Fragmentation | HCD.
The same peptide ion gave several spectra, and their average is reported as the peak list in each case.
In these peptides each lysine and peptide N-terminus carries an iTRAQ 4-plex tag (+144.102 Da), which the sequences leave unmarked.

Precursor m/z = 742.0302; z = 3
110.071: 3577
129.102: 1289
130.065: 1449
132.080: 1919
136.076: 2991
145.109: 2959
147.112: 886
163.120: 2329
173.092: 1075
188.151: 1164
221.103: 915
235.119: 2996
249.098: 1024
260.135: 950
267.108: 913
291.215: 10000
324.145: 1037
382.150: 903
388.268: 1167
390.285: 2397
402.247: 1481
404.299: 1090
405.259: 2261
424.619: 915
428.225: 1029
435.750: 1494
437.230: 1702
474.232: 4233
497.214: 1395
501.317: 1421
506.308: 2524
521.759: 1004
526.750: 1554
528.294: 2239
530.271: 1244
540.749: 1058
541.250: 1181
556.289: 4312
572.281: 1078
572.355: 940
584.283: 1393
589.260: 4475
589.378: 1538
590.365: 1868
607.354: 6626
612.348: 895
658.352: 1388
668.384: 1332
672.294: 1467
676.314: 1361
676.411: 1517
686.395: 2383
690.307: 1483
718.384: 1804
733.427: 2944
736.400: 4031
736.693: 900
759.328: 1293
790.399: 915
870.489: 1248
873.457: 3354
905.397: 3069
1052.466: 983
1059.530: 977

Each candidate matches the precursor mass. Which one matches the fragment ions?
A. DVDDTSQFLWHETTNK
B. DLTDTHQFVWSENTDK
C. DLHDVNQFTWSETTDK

Answer: A

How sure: confident
Matched peaks: 291.215 y1, 405.259 y2, 506.308 y3, 607.354 y4, 736.400 y5, 873.457 y6, 437.230 y6(2+), 1059.530 y7, 530.271 y7(2+), 584.283 y13(3+), 260.135 b1, 474.232 b3, 589.260 b4, 690.307 b5, 905.397 b7, 1052.466 b8, 718.384 y5-H2O, 428.225 y6-H2O(2+), 521.759 y7-NH3(2+), 672.294 b5-H2O, 759.328 b6-H2O, 249.098 int. HE-H2O, 267.108 int. HE, 324.145 int. WH, 110.071 immonium H, 145.109 cleaved tag